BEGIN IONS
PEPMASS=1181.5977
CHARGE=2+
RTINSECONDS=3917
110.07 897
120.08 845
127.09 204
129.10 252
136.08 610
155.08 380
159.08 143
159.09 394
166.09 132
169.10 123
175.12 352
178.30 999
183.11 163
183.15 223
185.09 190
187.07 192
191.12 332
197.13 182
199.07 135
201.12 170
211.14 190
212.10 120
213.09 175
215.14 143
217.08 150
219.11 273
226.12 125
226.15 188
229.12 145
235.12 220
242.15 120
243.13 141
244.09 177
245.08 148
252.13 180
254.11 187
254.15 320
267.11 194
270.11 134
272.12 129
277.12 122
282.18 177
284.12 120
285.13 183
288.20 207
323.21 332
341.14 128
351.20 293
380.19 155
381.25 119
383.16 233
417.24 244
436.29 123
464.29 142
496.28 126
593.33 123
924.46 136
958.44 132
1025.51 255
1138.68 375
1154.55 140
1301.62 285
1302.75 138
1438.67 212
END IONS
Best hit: FALPPGVLEHFETATRDPAFF
Confidence in the match: high, 85%
Alternative assignments: none in contention
Molecular formula: C113H160N26O30; Theoretical neutral mass: 2361.1794 Da; Mass error: +0.6 ppm; Intensity explained: 35%; Bond coverage: 7 of 20; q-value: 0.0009; Precursor neutral mass: 2361.181 Da; Stretches of unproven order: F1-A2, L3-E9, A14-F20
Annotation:
mz,ion
110.07,H immonium
120.08,F immonium
166.09,y1
191.12,a2
219.11,b2
252.13,PPG internal
254.15,PGV internal
282.18,ALP internal
284.12,DPA internal
351.20,PPGV internal
380.19,LEH internal
464.29,PPGVL internal
496.28,PGVLE internal
593.33,PPGVLE internal
924.46,y8
1025.51,y9
1154.55,y10
1301.62,y11
1438.67,y12

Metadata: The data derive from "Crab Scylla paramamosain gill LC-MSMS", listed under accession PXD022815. Sample species: Scylla paramamosain. Label-free proteomics of mud crab gills to study responses to low (5 ppt) and high (33 ppt) salinity compared with 25 ppt control, after 6 hours and 10 days of exposure. Three individuals per group were sampled. The enzyme used for digestion was trypsin. Fragmentation: HCD; instrument: Orbitrap Fusion Lumos.